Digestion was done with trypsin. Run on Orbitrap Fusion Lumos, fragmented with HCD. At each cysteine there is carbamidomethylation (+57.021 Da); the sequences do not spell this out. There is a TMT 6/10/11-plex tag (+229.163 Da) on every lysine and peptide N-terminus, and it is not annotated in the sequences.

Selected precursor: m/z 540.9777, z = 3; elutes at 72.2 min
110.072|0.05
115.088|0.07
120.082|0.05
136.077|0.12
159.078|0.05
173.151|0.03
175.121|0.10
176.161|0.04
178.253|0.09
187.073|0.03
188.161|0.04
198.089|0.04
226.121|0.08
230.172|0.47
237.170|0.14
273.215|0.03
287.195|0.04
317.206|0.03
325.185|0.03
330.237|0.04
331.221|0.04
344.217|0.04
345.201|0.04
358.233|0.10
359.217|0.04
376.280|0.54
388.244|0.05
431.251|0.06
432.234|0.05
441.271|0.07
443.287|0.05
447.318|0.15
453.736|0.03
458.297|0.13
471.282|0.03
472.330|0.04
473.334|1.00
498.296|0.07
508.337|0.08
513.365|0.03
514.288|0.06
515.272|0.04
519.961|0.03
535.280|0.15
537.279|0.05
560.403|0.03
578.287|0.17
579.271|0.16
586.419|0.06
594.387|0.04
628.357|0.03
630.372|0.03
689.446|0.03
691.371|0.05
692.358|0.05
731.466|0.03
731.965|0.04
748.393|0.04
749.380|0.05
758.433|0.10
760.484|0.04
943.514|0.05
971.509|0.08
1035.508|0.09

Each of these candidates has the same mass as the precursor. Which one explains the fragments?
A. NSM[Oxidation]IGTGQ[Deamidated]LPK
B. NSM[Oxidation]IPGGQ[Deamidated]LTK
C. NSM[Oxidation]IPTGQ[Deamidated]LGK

A, sequence NSM[Oxidation]IGTGQ[Deamidated]LPK. A count of matched b and y ions gives 11 for A, 5 for B and 5 for C.

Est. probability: 85%
Other contenders: N[Deamidated]SM[Oxidation]IGTGQLPK | 15%
Peaks accounted for under the best match:
m/z 376.280: y1 +K
m/z 473.334: y2 +P
m/z 237.170: y2^2
m/z 586.419: y3 +L
m/z 358.233: y4^2 +Q[Deamidated]
m/z 344.217: b1 +N
m/z 431.251: b2 +S
m/z 578.287: b3 +M[Oxidation]
m/z 691.371: b4 +I
m/z 748.393: b5 +G
m/z 1035.508: b8 +TGQ[Deamidated]
m/z 514.288: b3-CH4SO
m/z 971.509: b8-CH4SO
m/z 159.078: int(GT)
m/z 187.073: int(GQ[Deamidated])
m/z 230.172: cleaved tag